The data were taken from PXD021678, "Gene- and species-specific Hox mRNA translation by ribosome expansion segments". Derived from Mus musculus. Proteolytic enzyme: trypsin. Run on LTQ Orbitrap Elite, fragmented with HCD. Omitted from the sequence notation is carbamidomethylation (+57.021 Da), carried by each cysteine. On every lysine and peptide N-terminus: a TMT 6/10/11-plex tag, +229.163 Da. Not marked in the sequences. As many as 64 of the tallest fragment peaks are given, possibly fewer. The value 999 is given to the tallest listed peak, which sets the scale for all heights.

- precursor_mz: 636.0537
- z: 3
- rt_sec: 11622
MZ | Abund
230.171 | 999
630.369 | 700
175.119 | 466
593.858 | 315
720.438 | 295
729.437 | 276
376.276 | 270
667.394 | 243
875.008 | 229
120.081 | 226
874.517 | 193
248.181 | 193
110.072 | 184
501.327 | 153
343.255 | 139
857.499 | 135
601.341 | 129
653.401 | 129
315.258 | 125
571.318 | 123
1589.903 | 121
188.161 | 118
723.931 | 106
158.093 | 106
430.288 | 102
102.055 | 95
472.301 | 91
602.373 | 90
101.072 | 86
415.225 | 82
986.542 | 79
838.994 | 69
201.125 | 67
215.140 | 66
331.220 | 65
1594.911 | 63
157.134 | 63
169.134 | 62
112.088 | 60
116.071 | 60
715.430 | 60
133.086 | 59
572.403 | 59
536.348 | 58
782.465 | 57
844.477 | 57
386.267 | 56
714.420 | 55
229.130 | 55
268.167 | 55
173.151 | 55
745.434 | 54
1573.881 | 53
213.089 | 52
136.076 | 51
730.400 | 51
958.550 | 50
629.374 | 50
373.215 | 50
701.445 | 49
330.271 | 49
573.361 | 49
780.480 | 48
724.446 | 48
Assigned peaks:
175.119  y1
573.361  y5
720.438  y6
653.401  y9²⁺
782.465  y11²⁺
343.255  b1
472.301  b2
601.341  b3
714.420  b4
536.348  b5²⁺
593.858  b6²⁺
667.394  b7²⁺
723.931  b8²⁺
780.480  b9²⁺
158.093  y1-NH3
229.130  y2-NH3
715.430  b8-NH3²⁺
857.499  b11-H2O²⁺
315.258  a1
630.369  precursor-NH3³⁺
215.140  LT internal
729.437  EEIK internal
102.055  imm. E
112.088  imm. R-NH3
120.081  imm. F
230.171  cleaved tag
Sequences that fit:
- IEEIKDFLLTAR	99%
Elemental formula: C82[13C]8H150N18[15N]2O24
Monoisotopic mass: 1905.1341 Da
Error: +2.7 ppm
Matched intensity: 60%
Bonds covered: 10 of 11
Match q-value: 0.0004
Protein match: Large ribosomal subunit protein eL38 (Rpl38, Q9JJI8)
Location: 5-16
Observed mass: 1905.139 Da
Order not shown by the fragments: T10-A11